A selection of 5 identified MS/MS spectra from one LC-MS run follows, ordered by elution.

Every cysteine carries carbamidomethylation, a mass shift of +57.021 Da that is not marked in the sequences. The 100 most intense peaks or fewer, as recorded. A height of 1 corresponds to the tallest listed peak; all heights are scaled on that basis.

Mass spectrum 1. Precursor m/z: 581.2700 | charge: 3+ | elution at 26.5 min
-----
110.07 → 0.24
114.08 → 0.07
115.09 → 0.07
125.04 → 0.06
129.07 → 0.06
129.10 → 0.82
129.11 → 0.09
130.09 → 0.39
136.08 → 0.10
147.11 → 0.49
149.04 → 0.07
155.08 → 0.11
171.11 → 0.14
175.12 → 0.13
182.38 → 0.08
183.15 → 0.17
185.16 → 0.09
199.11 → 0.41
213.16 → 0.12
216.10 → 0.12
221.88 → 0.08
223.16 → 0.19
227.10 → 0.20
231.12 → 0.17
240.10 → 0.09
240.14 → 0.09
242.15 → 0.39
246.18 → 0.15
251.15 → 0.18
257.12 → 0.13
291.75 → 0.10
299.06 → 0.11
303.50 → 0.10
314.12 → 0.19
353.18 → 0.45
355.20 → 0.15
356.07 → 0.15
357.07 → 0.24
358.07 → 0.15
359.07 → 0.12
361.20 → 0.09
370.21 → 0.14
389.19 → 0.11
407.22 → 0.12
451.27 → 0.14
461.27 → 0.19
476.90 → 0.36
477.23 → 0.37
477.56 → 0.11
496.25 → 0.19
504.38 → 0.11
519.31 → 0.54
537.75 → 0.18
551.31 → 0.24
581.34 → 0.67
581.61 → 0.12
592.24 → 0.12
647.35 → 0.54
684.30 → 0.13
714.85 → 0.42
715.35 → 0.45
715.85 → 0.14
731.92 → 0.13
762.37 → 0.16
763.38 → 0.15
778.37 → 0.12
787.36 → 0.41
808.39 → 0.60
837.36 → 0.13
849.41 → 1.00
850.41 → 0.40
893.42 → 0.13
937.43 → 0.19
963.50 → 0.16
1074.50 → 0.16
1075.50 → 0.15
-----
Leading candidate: [Gln->pyro-Glu]-QAMPEKHESEMSQVK 99%
Peak annotations:
| m/z | ion |
|---|---|
| 110.07 | immonium H |
| 129.10 | y1-H2O |
| 130.09 | y1-NH3 |
| 147.11 | y1 |
| 155.08 | a2 |
| 246.18 | y2 |
| 314.12 | b3 |
| 355.20 | internal-PEK |
| 461.27 | y4 |
| 476.90 | y12^3 |
| 477.23 | y12^3 13C |
| 537.75 | y9^2 |
| 714.85 | y12^2 |
| 715.35 | y12^2 13C |
| 715.85 | y12^2 13C2 |
| 787.36 | b7-H2O |
| 808.39 | y7 |
| 937.43 | y8 |
| 1074.50 | y9 |
| 1075.50 | y9 13C |

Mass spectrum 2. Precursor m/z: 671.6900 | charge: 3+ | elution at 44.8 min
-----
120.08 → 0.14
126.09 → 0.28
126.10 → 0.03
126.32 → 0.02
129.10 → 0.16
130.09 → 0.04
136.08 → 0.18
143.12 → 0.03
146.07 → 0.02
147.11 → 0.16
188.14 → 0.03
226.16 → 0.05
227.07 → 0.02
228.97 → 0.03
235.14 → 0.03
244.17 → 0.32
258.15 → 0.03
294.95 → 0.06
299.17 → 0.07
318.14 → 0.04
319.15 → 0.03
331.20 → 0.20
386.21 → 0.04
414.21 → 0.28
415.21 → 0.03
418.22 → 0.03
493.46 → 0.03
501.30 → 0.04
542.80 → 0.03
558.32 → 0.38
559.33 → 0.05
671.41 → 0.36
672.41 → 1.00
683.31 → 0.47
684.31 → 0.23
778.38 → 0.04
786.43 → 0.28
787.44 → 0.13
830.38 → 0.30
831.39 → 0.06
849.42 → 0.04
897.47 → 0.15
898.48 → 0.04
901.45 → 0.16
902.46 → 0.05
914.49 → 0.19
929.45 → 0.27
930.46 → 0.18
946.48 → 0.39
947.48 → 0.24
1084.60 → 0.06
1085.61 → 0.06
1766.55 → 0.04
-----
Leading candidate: RQEPGDFVK[Acetyl]QDIGGLSPK 90%
Peak annotations:
| m/z | ion |
|---|---|
| 120.08 | immonium F |
| 126.09 | immonium K(ac)-NH3 |
| 129.10 | y1-H2O |
| 130.09 | y1-NH3 |
| 143.12 | immonium K(ac) |
| 147.11 | y1 |
| 226.16 | y2-H2O |
| 244.17 | y2 |
| 258.15 | internal-GLS |
| 299.17 | internal-K[Acetyl]Q |
| 331.20 | y3 |
| 386.21 | a3 |
| 414.21 | b3 |
| 415.21 | b3 13C |
| 501.30 | y5 |
| 542.80 | y10^2 |
| 558.32 | y6 |
| 559.33 | y6 13C |
| 683.31 | b6 |
| 684.31 | b6 13C |
| 786.43 | y8 |
| 787.44 | y8 13C |
| 830.38 | b7 |
| 831.39 | b7 13C |
| 897.47 | y9-NH3 |
| 898.48 | y9-NH3 13C |
| 901.45 | a8 |
| 902.46 | a8 13C |
| 914.49 | y9 |
| 929.45 | b8 |
| 930.46 | b8 13C |
| 1084.60 | y10 |
| 1085.61 | y10 13C |

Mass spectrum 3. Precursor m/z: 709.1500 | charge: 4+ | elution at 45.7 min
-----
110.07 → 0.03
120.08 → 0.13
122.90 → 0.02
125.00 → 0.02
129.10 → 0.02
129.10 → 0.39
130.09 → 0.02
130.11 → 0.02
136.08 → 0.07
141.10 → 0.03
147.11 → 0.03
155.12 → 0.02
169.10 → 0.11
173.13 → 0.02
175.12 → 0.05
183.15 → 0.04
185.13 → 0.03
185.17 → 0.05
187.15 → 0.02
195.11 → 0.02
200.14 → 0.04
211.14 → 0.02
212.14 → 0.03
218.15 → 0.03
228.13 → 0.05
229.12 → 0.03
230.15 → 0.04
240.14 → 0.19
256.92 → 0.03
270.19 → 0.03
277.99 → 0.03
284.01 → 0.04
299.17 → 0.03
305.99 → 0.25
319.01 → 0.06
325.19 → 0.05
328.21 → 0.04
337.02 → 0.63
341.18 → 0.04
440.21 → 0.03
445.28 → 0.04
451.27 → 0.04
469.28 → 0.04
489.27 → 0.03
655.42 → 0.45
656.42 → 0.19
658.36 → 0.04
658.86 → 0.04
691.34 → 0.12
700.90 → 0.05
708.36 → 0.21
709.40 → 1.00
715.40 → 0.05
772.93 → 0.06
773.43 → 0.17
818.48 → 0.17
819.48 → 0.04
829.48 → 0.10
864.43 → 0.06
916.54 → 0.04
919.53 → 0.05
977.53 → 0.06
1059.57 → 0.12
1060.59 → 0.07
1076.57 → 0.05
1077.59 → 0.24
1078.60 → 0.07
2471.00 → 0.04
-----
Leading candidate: KTPAAPAKKTSTTFNIVGTTYPINLAK 90%
Peak annotations:
| m/z | ion |
|---|---|
| 120.08 | immonium F |
| 129.10 | y1-H2O |
| 130.09 | y1-NH3 |
| 130.11 | y1-H2O 13C |
| 136.08 | immonium Y |
| 147.11 | y1 |
| 200.14 | y2-H2O |
| 212.14 | b2-H2O |
| 218.15 | y2 |
| 230.15 | b2 |
| 240.14 | internal-PAA |
| 299.17 | internal-NLA |
| 325.19 | internal-PIN |
| 328.21 | y6^2 |
| 341.18 | internal-TPAA |
| 445.28 | y4 |
| 451.27 | b5-H2O |
| 469.28 | b5 |
| 655.42 | y6 |
| 656.42 | y6 13C |
| 772.93 | b15^2 |
| 818.48 | y7 |
| 819.48 | y7 13C |
| 919.53 | y8 |

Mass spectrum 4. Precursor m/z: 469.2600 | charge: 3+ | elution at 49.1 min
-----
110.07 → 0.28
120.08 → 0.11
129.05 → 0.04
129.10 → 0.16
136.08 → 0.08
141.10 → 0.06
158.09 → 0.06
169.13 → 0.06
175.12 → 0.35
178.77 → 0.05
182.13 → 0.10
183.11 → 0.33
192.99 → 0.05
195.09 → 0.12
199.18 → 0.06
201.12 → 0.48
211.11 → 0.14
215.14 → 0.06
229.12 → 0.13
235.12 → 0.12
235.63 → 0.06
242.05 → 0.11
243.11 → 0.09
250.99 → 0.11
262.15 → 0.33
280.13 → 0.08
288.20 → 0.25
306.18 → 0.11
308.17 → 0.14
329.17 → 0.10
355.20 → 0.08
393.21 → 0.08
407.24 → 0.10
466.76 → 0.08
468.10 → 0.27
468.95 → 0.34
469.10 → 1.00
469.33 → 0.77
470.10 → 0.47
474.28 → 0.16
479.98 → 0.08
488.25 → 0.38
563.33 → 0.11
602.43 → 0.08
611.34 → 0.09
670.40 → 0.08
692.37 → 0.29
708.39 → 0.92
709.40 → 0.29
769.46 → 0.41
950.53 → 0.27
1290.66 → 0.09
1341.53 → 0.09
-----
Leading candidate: LN[Deamidated]QVELPHWLR 95%
Peak annotations:
| m/z | ion |
|---|---|
| 110.07 | immonium H |
| 158.09 | y1-NH3 |
| 175.12 | y1 |
| 201.12 | a2 |
| 211.11 | b2-H2O |
| 229.12 | b2 |
| 235.12 | internal-PH |
| 288.20 | y2 |
| 306.18 | y4^2 |
| 466.76 | y7-H2O^2 |
| 474.28 | y3 |
| 611.34 | y4 |
| 708.39 | y5 |
| 709.40 | y5 13C |
| 950.53 | y7 |

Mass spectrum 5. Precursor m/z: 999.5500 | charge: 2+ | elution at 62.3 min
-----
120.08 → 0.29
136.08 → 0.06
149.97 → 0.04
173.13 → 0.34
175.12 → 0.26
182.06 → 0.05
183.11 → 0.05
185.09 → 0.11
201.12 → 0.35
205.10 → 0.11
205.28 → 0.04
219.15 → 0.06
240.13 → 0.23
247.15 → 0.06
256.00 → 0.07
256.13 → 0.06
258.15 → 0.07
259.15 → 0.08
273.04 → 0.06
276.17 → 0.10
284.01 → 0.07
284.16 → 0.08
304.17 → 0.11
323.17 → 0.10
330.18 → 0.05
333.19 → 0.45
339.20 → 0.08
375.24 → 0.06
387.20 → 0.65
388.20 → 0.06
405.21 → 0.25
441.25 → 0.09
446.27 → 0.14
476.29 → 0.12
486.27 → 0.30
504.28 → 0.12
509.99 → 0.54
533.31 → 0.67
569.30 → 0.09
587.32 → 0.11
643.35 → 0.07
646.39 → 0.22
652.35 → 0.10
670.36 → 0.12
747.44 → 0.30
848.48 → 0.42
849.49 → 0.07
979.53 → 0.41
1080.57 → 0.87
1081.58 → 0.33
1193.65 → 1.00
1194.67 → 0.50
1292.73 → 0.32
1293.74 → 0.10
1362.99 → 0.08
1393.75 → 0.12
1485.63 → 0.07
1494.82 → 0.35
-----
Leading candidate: TVFGVTTVLTMTTLSISAR 98%
Peak annotations:
| m/z | ion |
|---|---|
| 120.08 | immonium F |
| 173.13 | a2 |
| 175.12 | y1 |
| 183.11 | b2-H2O |
| 201.12 | b2 |
| 205.10 | internal-FG |
| 219.15 | internal-VF-CO |
| 240.13 | internal-GVT-H2O |
| 247.15 | internal-VF |
| 258.15 | internal-GVT |
| 304.17 | internal-VFG |
| 333.19 | y3 |
| 387.20 | b4-H2O |
| 388.20 | b4-H2O 13C |
| 405.21 | b4 |
| 446.27 | y4 |
| 476.29 | a5 |
| 486.27 | b5-H2O |
| 504.28 | b5 |
| 533.31 | y5 |
| 587.32 | b6-H2O |
| 646.39 | y6 |
| 747.44 | y7 |
| 848.48 | y8 |
| 849.49 | y8 13C |
| 979.53 | y9 |
| 1080.57 | y10 |
| 1081.58 | y10 13C |
| 1193.65 | y11 |
| 1194.67 | y11 13C |
| 1292.73 | y12 |
| 1293.74 | y12 13C |
| 1494.82 | y14 |

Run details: Biological source: Homo sapiens. Protein digestion was performed with trypsin. Precursor fragmentation: HCD.